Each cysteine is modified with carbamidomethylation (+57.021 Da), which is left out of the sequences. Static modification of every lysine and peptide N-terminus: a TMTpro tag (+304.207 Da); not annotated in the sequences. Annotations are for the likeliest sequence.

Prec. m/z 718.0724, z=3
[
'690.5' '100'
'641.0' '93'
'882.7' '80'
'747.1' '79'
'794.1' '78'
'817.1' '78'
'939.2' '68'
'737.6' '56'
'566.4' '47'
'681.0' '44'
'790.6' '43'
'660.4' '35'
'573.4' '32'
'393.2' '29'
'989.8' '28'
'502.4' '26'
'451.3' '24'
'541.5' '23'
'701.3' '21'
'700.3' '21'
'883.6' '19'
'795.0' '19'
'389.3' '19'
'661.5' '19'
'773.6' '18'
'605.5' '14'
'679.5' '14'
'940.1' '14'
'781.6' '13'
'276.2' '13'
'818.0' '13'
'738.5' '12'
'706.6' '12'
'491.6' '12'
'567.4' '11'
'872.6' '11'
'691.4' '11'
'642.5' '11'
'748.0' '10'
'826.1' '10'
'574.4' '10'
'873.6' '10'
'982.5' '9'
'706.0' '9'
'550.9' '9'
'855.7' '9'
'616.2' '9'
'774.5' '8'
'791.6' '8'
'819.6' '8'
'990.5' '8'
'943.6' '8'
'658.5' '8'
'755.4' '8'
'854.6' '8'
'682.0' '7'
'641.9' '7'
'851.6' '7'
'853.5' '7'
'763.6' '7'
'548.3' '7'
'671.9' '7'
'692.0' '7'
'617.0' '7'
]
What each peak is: y2 at 276.2 | y3 at 389.3 | y4 at 502.4 | b2-H2O at 548.3 | b2 at 566.4 | b2 isotope at 567.4 | y5 at 573.4 | y5 isotope at 574.4 | b8++ at 605.5 | b9++ at 641.0 | y6-H2O at 642.5 | y6 at 660.4 | y6 isotope at 661.5 | b10++ at 690.5 | b11++ at 747.1 | y7 at 773.6 | y7 isotope at 774.5 | b12-H2O++ at 781.6 | b12++ at 790.6 | y15++ at 794.1 | b13-H2O++ at 817.1 | b13++ at 826.1 | b5 at 853.5 | y8-H2O at 854.6 | y8 at 872.6 | b14++ at 882.7 | b15++ at 939.2 | y9 at 943.6 | b6 at 982.5 | b16++ at 989.8
Likeliest peptide: TCSTVEVQAVLSALLTR
Est. probability: 0.99
Alternatives: none close
PTMs: only the fixed ones; Molecular formula: C86[13C]7H163N23[15N]2O30S; Monoisotopic mass: 2151.1894 Da; Precursor mass error: +2.8 ppm; Share of listed intensity explained: 67%; Backbone bonds with an ion: 12 of 16; Organism: Homo sapiens; Peptide ends: one end was not made by the enzyme

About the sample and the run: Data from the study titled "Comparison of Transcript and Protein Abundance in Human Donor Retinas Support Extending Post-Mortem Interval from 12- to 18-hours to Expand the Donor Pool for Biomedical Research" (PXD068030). Biological source: Homo sapiens. Experimental condition: material: retina (macular punch inferior to fovea); mixed in multiplex: post-mortem interval 12 h and 18 h, 7 donors; fraction: high pH fraction 33% acetonitrile. Enzymatic digestion was performed using trypsin. For these measurements the instrument was Orbitrap Eclipse and fragmentation was done by CID. MS2 resolution: low (0.5 m/z tolerance).